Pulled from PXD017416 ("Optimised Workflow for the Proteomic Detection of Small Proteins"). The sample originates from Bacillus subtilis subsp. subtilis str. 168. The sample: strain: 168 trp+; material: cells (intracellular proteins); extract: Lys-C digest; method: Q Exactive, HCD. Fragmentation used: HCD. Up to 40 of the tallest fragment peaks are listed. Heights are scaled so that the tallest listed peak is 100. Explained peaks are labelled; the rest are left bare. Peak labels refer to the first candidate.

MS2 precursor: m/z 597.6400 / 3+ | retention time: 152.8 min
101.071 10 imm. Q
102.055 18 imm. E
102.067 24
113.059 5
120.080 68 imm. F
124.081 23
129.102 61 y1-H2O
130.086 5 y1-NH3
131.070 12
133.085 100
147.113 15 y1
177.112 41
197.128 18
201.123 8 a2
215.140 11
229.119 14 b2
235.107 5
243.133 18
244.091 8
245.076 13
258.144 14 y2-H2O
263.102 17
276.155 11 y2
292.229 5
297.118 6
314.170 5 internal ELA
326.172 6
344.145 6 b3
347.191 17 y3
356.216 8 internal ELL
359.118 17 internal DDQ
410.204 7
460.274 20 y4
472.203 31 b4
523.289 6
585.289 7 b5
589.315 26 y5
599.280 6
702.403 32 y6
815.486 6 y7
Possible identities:
1. IDDQIFDELLELAEK, 99%
Modified residues: none; Monoisotopic mass: 1789.8986 Da; Cleavages seen: 11 of 14; Protein: Uncharacterized protein YlxR (ylxR, P32728); Species: Bacillus subtilis; Residues whose order the peaks leave open: I1-D2, F6-E8